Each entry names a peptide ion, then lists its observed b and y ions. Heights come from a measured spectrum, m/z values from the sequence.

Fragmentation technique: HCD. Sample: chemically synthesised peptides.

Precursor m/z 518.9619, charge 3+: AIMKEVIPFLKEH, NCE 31
m=156.077 i=17 (y1+)
m=185.128 i=11 (b2+)
m=263.653 i=2 (y4++)
m=285.119 i=8 (y2+)
m=316.169 i=2 (b3+)
m=336.691 i=1 (b6++)
m=337.187 i=1 (y5++)
m=385.713 i=100 (y6++)
m=393.233 i=1 (b7++)
m=413.214 i=15 (y3+)
m=441.760 i=2 (b8++)
m=442.255 i=2 (y7++)
m=444.264 i=4 (b4+)
m=526.298 i=27 (y4+)
m=556.311 i=3 (y9++)
m=573.307 i=19 (b5+)
m=620.358 i=7 (y10++)
m=672.375 i=87 (b6+)
m=673.367 i=50 (y5+)
m=685.879 i=10 (y11++)
m=742.421 i=2 (y12++)
m=770.420 i=77 (y6+)
m=785.459 i=29 (b7+)
m=883.504 i=2 (y7+)
m=982.572 i=1 (y8+)
m=1029.580 i=2 (b9+)
m=1111.615 i=2 (y9+)

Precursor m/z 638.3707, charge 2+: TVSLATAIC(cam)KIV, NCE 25
m=118.086 i=9 (y1+)
m=201.123 i=97 (b2+)
m=231.170 i=19 (y2+)
m=288.155 i=30 (b3+)
m=359.265 i=17 (y3+)
m=401.239 i=10 (b4+)
m=472.277 i=17 (b5+)
m=494.797 i=1 (y9++)
m=519.296 i=30 (y4+)
m=523.289 i=23 (b10++)
m=538.313 i=4 (y10++)
m=573.324 i=11 (b6+)
m=579.831 i=10 (b11++)
m=632.380 i=24 (y5+)
m=644.361 i=13 (b7+)
m=703.417 i=23 (y6+)
m=757.445 i=17 (b8+)
m=804.465 i=54 (y7+)
m=875.502 i=50 (y8+)
m=917.476 i=18 (b9+)
m=988.586 i=15 (y9+)
m=1045.571 i=32 (b10+)
m=1075.618 i=100 (y10+)
m=1158.655 i=13 (b11+)

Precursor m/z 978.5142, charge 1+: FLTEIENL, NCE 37
m=132.102 i=4 (y1+)
m=246.145 i=9 (y2+)
m=261.160 i=100 (b2+)
m=362.207 i=44 (b3+)
m=375.187 i=2 (y3+)
m=491.250 i=19 (b4+)
m=604.334 i=2 (b5+)

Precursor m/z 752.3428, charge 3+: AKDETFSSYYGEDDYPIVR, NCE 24
m=175.119 i=16 (y1+)
m=242.666 i=9 (y4++)
m=274.187 i=6 (y2+)
m=324.197 i=5 (y5++)
m=387.271 i=6 (y3+)
m=444.209 i=5 (b4+)
m=484.324 i=100 (y4+)
m=532.256 i=7 (y9++)
m=545.257 i=5 (b5+)
m=613.788 i=27 (y10++)
m=647.388 i=35 (y5+)
m=692.325 i=12 (b6+)
m=695.320 i=11 (y11++)
m=762.414 i=37 (y6+)
m=804.820 i=8 (b14++)
m=866.389 i=16 (b8+)
m=877.441 i=56 (y7+)
m=1006.484 i=23 (y8+)
m=1029.452 i=47 (b9+)
m=1063.505 i=78 (y9+)
m=1192.516 i=14 (b10+)
m=1226.569 i=17 (y10+)
m=1249.537 i=7 (b11+)

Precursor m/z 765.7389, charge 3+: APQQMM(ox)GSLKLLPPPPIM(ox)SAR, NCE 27
m=169.097 i=3 (b2+)
m=175.119 i=3 (y1+)
m=297.156 i=1 (b3+)
m=297.157 i=1 (y5++)
m=345.684 i=1 (y6++)
m=394.210 i=15 (y7++)
m=425.214 i=4 (b4+)
m=442.737 i=22 (y8++)
m=491.263 i=100 (y9++)
m=544.765 i=3 (b10++)
m=547.805 i=2 (y10++)
m=556.255 i=4 (b5+)
m=593.308 i=4 (y5+)
m=601.307 i=30 (b11++)
m=657.849 i=20 (b12++)
m=690.360 i=3 (y6+)
m=703.290 i=3 (b6+)
m=706.375 i=3 (b13++)
m=754.902 i=1 (b14++)
m=787.413 i=13 (y7+)
m=847.344 i=3 (b8+)
m=884.466 i=25 (y8+)
m=936.001 i=3 (y17++)
m=960.428 i=9 (b9+)
m=981.519 i=86 (y9+)
m=1000.031 i=2 (y18++)
m=1064.060 i=3 (y19++)
m=1088.523 i=5 (b10+)
m=1094.603 i=3 (y10+)
m=1201.607 i=4 (b11+)
m=1207.687 i=1 (y11+)
m=1314.691 i=29 (b12+)

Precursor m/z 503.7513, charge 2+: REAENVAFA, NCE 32
m=237.123 i=50 (y2+)
m=300.640 i=5 (b5++)
m=308.160 i=2 (y3+)
m=350.175 i=7 (b6++)
m=385.693 i=2 (b7++)
m=459.227 i=1 (b8++)
m=486.231 i=4 (b4+)
m=600.274 i=44 (b5+)
m=699.342 i=45 (b6+)
m=770.379 i=100 (b7+)
m=917.448 i=2 (b8+)

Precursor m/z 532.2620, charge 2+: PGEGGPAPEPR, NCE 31
m=155.081 i=49 (b2+)
m=175.119 i=16 (y1+)
m=272.172 i=100 (y2+)
m=284.124 i=57 (b3+)
m=333.682 i=6 (y6++)
m=341.146 i=21 (b4+)
m=398.167 i=19 (b5+)
m=483.736 i=5 (y10++)
m=498.267 i=48 (y4+)
m=566.257 i=23 (b7+)
m=569.304 i=11 (y5+)
m=666.357 i=74 (y6+)
m=723.378 i=36 (y7+)
m=780.400 i=78 (y8+)
m=792.352 i=44 (b9+)
m=909.442 i=32 (y9+)
m=966.464 i=81 (y10+)

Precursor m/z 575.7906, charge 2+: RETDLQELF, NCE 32
m=166.086 i=24 (y1+)
m=279.170 i=10 (y2+)
m=308.158 i=3 (b5++)
m=372.188 i=4 (b6++)
m=436.709 i=4 (b7++)
m=502.226 i=24 (b4+)
m=615.310 i=31 (b5+)
m=743.368 i=35 (b6+)
m=872.411 i=100 (b7+)
m=985.495 i=16 (b8+)

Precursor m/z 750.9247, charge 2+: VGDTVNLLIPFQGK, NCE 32
m=147.113 i=1 (y1+)
m=157.097 i=2 (b2+)
m=204.134 i=5 (y2+)
m=272.124 i=6 (b3+)
m=332.193 i=9 (y3+)
m=472.240 i=3 (b5+)
m=479.261 i=5 (y4+)
m=576.314 i=100 (y5+)
m=586.283 i=2 (b6+)
m=689.398 i=20 (y6+)
m=699.367 i=5 (b7+)
m=802.482 i=16 (y7+)
m=812.451 i=4 (b8+)
m=915.566 i=8 (y8+)
m=925.535 i=1 (b9+)
m=1029.609 i=14 (y9+)
m=1128.678 i=3 (y10+)
m=1229.725 i=1 (y11+)
m=1344.752 i=1 (y12+)
m=1401.774 i=1 (y13+)

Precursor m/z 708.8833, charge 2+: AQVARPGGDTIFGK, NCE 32
m=147.113 i=41 (y1+)
m=200.103 i=46 (b2+)
m=204.134 i=96 (y2+)
m=299.171 i=15 (b3+)
m=351.203 i=100 (y3+)
m=464.287 i=8 (y4+)
m=526.310 i=23 (b5+)
m=533.786 i=6 (b11++)
m=559.801 i=4 (y11++)
m=565.334 i=14 (y5+)
m=609.336 i=8 (y12++)
m=852.432 i=50 (b9+)
m=891.457 i=21 (y9+)
m=953.480 i=59 (b10+)
m=1047.558 i=5 (y10+)
m=1066.564 i=79 (b11+)
m=1118.595 i=9 (y11+)
m=1213.632 i=46 (b12+)
m=1217.664 i=12 (y12+)
m=1270.654 i=26 (b13+)